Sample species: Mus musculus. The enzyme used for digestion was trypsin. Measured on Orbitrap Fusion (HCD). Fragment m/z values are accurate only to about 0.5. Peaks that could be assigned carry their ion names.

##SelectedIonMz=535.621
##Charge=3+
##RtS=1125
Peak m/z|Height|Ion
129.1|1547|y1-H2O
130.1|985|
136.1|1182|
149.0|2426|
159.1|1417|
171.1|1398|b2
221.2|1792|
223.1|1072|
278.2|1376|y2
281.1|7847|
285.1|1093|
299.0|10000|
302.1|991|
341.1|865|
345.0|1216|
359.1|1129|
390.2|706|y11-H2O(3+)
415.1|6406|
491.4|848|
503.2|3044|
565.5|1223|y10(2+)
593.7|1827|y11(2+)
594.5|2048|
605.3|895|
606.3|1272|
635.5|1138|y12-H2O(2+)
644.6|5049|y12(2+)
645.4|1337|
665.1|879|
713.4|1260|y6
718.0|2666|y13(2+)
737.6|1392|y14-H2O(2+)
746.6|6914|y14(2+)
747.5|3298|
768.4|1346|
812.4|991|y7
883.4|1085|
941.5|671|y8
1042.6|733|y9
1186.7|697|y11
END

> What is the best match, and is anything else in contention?
  IGFTGSTEVGKHIMK (confidence 99%)

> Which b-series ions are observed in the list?
b2.

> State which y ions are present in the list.
y2, y6, y7, y8, y9, y10, y11, y12, y13 and y14.

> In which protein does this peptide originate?
Cytosolic 10-formyltetrahydrofolate dehydrogenase (Aldh1l1, Q8R0Y6), residues 646 to 660.

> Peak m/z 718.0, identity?
The m/z 718.0 peak is y13(2+), meaning the last 13 residues (FTGSTEVGKHIMK), charge 2+.